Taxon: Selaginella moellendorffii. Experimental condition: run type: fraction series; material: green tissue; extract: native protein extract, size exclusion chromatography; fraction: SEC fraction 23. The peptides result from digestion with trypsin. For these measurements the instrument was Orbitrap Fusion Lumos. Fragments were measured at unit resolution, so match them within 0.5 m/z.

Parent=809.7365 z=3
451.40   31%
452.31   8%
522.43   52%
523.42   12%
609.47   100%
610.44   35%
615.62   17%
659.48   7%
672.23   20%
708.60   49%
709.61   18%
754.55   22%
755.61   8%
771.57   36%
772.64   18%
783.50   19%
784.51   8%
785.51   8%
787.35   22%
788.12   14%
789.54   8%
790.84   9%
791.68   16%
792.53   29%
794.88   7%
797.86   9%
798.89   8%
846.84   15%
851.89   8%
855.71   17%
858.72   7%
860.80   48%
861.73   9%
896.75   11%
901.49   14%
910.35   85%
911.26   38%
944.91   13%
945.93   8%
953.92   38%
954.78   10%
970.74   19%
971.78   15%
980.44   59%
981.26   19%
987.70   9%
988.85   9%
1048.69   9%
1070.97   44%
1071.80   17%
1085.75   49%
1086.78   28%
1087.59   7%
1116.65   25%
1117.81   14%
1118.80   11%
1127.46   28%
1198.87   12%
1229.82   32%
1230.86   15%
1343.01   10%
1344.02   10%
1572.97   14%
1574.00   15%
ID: LSDVENLSEELIDDFVSAYLR, 0.99
Modifications: none; Matched intensity: 74%; Backbone bonds with an ion: 14 of 20; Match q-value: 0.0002; Precursor neutral mass: 2426.188 Da; Residues the ladder does not order: L1-L7
Fragment matches: 451.40: y3, 452.31: y3 M+1, 522.43: y4, 523.42: y4 M+1, 609.47: y5, 610.44: y5 M+1, 615.62: b11²⁺, 672.23: b12²⁺, 708.60: y6, 709.61: y6 M+1, 754.55: b7-NH3, 755.61: b7-NH3 M+1, 771.57: b7, 772.64: b7 M+1, 787.35: b14²⁺, 855.71: y7, 858.72: b8, 860.80: b15²⁺, 910.35: b16²⁺, 953.92: b17²⁺, 970.74: y8, 971.78: y8 M+1, 980.44: b18-H2O²⁺, 987.70: b9, 1070.97: b19²⁺, 1085.75: y9, 1086.78: y9 M+1, 1116.65: b10, 1117.81: b10 M+1, 1127.46: b20²⁺, 1198.87: y10, 1229.82: b11, 1230.86: b11 M+1, 1572.97: b14, 1574.00: b14 M+1